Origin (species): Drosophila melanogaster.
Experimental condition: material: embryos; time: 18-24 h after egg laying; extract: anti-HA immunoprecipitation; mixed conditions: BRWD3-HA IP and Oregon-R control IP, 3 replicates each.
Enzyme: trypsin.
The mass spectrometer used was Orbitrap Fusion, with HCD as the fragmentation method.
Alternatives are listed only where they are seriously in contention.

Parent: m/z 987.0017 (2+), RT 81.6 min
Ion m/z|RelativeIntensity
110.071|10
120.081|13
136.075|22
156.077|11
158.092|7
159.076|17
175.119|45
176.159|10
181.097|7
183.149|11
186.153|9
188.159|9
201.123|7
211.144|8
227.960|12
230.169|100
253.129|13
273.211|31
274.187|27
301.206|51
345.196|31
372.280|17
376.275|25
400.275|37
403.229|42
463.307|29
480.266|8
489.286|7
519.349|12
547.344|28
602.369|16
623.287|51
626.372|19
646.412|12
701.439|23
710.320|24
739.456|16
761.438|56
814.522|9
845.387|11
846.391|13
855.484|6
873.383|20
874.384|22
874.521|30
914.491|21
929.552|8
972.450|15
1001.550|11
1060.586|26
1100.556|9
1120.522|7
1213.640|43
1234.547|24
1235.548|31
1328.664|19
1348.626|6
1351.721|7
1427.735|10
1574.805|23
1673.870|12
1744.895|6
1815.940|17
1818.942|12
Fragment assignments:
Imm-F	120.081
Imm-Y	136.075
cleaved tag	230.169
b1	345.196
y1	376.275
y2	463.307
a2	480.266
b3	623.287
y3	626.372
b4	710.320
y4	739.456
a5	845.387
b5	873.383
b5 13C	874.384
b6	972.450
y6	1001.550
b8	1234.547
b8 13C	1235.548
Hits:
  [TMT6plex]-DYDSYVFDIYSK[TMT6plex]: 0.99
Elemental formula: C87[13C]8H135N15[15N]2O28 | Calculated monoisotopic mass: 1971.9872 Da | Matched intensity: 37% | Cleavages seen: 9 of 11 | Source protein: Bent, isoform F (bt, D1YSG0) | Precursor neutral mass: 1971.989 Da